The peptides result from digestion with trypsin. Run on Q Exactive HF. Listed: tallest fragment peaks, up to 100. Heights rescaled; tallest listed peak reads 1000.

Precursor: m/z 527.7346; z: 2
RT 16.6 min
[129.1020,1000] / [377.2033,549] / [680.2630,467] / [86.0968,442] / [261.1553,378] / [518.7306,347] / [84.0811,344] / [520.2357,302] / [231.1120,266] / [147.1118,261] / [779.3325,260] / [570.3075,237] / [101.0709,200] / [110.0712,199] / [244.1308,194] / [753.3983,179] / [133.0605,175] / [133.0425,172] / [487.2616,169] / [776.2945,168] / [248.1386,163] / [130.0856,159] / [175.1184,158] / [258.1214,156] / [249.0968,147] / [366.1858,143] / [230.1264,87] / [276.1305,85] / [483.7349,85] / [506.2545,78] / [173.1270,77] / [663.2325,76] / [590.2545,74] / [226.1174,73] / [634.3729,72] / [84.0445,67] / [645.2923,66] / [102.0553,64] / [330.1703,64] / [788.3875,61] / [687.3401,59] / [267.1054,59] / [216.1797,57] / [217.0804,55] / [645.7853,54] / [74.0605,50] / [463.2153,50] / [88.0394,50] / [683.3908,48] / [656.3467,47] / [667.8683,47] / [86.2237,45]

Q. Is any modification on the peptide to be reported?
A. Yes, it is modified: carbamidomethylation on C4.

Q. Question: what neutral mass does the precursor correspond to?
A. 1053.455 Da, found by subtracting 1.00728 from the m/z and multiplying the difference by 2.

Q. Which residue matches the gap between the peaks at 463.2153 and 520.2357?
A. A difference of 57.0204 is observed; it matches glycine (G), residue mass 57.0215.

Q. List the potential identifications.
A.
- QFVC[Carbamidomethyl]GSDNK [firm]

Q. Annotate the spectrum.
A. y1-H2O = 129.10; y6 = 680.26; y2 = 261.16; p-H2O++ = 518.73; imm. K-NH3 = 84.08; y5 = 520.24; y1 = 147.11; y7 = 779.33; a1 = 101.07; y2-NH3 = 244.13; imm. C(cam) = 133.04; b7-H2O = 776.29; a2 = 248.14; y1-NH3 = 130.09; b2-H2O = 258.12; b2 = 276.13; y6-NH3 = 663.23; imm. Q-NH3 = 84.04; y4 = 463.22; imm. D = 88.04